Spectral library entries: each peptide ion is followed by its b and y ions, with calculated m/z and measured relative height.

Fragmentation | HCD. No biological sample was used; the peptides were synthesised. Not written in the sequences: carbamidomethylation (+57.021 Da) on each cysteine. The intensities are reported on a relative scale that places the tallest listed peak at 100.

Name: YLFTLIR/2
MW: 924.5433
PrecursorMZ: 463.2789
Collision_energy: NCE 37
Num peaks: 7
175.119 28 y1
277.155 9 b2
288.203 6 y2
401.287 12 y3
502.335 33 y4
649.403 100 y5
762.487 18 y6

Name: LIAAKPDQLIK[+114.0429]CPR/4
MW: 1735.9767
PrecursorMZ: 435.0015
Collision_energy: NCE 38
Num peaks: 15
175.119 15 y1
227.175 10 b2
272.172 36 y2
337.674 3 y4 2+
394.216 2 y5 2+
432.202 54 y3
620.827 6 y9 2+
674.340 100 y4
684.874 4 y10 2+
787.424 43 y5
837.483 5 b8
900.508 13 y6
1028.567 6 y7
1143.594 7 y8
1240.647 13 y9

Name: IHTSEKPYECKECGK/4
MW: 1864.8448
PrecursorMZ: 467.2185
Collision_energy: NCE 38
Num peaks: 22
147.113 39 y1
204.134 42 y2
251.150 100 b2
352.198 12 b3
364.165 59 y3
390.835 12 y9 3+
391.170 33 y6 2+
493.208 43 y4
537.223 27 y8 2+
543.267 7 b9 2+
568.273 8 b5
584.927 5 y14 3+
585.750 40 y9 2+
621.302 24 y5
649.797 10 y10 2+
714.318 6 y11 2+
757.834 8 y12 2+
781.333 36 y6
808.358 6 y13 2+
910.376 30 y7
1073.439 19 y8
1170.492 27 y9

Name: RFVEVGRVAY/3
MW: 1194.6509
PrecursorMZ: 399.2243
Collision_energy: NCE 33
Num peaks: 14
182.081 45 y1
253.118 5 y2
304.177 42 b2
403.245 65 b3
422.743 40 b7 2+
472.277 6 b8 2+
507.796 10 b9 2+
508.288 6 y4
532.288 78 b4
565.309 100 y5
631.356 5 b5
664.378 52 y6
688.378 4 b6
793.420 9 y7

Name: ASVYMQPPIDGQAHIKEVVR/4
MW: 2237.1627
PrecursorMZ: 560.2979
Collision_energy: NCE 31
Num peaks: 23
159.076 8 b2
175.119 7 y1
258.145 5 b3
373.256 4 y3
421.208 9 b4
440.772 4 y7 2+
487.944 15 y13 3+
502.298 6 y4
520.295 75 y14 3+
552.249 6 b5
568.830 28 y10 2+
626.344 46 y11 2+
630.393 13 y5
680.307 6 b6
682.886 22 y12 2+
731.412 71 y13 2+
743.477 7 y6
777.360 2 b7
779.939 100 y14 2+
880.536 7 y7
951.573 5 y8
1136.653 4 y10
1251.680 3 y11